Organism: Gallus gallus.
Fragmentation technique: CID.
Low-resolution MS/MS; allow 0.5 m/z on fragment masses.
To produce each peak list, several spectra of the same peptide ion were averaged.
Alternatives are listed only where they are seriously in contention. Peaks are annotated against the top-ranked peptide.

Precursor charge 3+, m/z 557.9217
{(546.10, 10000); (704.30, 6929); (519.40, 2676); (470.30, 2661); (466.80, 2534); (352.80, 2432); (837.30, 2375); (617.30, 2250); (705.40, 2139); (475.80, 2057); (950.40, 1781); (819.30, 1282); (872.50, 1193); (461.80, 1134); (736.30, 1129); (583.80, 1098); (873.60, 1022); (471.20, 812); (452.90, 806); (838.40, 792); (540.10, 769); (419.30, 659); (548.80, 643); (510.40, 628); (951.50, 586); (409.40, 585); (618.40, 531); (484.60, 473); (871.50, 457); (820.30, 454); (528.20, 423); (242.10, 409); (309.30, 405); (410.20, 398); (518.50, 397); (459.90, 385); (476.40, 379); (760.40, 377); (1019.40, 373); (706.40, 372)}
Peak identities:
470.30  y3 +YC[Carbamidomethyl]K
617.30  y4 +F
309.30  y4++
704.30  y5 +S
352.80  y5++
409.40  y6++ +I
459.90  y7++ +T
484.60  b9++
528.20  b10++ +S
736.30  b7-H2O
837.30  b8-H2O
419.30  b8-H2O++
950.40  b9-H2O
475.80  b9-H2O++
519.40  b10-H2O++
471.20  y3 M+1
618.40  y4 M+1
705.40  y5 M+1
838.40  b8-H2O M+1
951.50  b9-H2O M+1
Interpretation: EGIMHGETISFYC[Carbamidomethyl]K
Match probability: 90%
Modifications: carbamidomethylation on C13; Monoisotopic mass: 1670.7433 Da; Bonds covered: 5 of 13; Order not fixed by the main ion series: E1-E7, Y12-K14